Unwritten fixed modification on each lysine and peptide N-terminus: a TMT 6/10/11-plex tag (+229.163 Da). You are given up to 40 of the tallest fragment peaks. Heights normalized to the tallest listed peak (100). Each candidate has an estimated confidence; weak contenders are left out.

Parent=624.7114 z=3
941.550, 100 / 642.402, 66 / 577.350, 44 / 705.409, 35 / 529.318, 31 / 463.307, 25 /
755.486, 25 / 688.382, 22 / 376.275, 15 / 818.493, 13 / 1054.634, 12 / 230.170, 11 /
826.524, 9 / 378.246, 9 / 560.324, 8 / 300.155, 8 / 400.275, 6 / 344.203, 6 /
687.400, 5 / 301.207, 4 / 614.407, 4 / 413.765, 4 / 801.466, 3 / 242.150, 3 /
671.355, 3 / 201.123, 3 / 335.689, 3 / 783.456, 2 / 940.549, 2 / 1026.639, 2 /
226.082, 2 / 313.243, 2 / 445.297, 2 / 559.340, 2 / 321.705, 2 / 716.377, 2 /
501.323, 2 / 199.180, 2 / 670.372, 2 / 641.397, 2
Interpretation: AVEILADIIQNSK
Confidence: confident, 99%
Elemental formula: C78[13C]8H148N18[15N]2O25
Mass error: -0.5 ppm
Explained intensity: 92%
Backbone bonds with an ion: 12 of 12
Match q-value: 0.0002
Protein match: Mitochondrial-processing peptidase subunit beta (UQCR-C1, Q9VFF0)
Neutral mass: 1871.112 Da
Ions assigned: 230.170 -> tag ion; 242.150 -> internal IQ; 300.155 -> internal LAD; 301.207 -> b1; 344.203 -> y4-H2O 2+; 376.275 -> y1; 400.275 -> b2; 445.297 -> y2-H2O; 463.307 -> y2; 501.323 -> a3; 529.318 -> b3; 559.340 -> y3-H2O; 560.324 -> y3-NH3; 577.350 -> y3; 614.407 -> a4; 642.402 -> b4; 687.400 -> y4-H2O; 688.382 -> y4-NH3; 705.409 -> y4; 755.486 -> b5; 801.466 -> y5-NH3; 818.493 -> y5; 826.524 -> b6; 941.550 -> b7; 1026.639 -> a8; 1054.634 -> b8

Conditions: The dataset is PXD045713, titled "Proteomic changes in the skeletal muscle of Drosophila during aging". The analysed material came from Drosophila melanogaster. Sample conditions: run type: fraction series; strain: w1118; material: thorax (skeletal muscle), male; mixed conditions: age 1 week and 8 weeks; fraction: 13. Proteolysis: trypsin. The fragmentation method was HCD, and the measurements were made on Orbitrap Fusion.